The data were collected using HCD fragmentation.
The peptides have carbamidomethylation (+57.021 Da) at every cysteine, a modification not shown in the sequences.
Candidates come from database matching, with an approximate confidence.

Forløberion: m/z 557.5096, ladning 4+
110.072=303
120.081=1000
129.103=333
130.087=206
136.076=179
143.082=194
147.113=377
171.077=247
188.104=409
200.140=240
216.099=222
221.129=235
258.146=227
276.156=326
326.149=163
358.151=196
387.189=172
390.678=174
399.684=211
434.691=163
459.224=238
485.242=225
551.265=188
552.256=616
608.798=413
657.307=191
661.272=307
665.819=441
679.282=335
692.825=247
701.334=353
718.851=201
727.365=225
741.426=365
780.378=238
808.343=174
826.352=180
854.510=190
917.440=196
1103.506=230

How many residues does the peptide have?
Residues: 19.

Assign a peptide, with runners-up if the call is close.
GYHGYTFANLGEHEFVEEK
Assignment confidence: 0.99

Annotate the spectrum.
m/z 110.072: immonium H
m/z 120.081: immonium F
m/z 129.103: y1-H2O+
m/z 130.087: y1-NH3+
m/z 136.076: immonium Y
m/z 147.113: y1+
m/z 258.146: y2-H2O+
m/z 276.156: y2+
m/z 358.151: b3+
m/z 387.189: y3-H2O+
m/z 459.224: y7++
m/z 552.256: y9++
m/z 608.798: y10++
m/z 657.307: y11-NH3++
m/z 661.272: b6-H2O+
m/z 665.819: y11++
m/z 679.282: b6+
m/z 692.825: y12-NH3++
m/z 701.334: y12++
m/z 780.378: y6+
m/z 808.343: b7-H2O+
m/z 826.352: b7+
m/z 917.440: y7+
m/z 1103.506: y9+

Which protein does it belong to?
SUMO-activating enzyme subunit 1 (SAE1, Q9UBE0), residues 160 to 178.

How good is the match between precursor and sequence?
The error is +3.4 ppm relative to the theoretical m/z of 557.5077.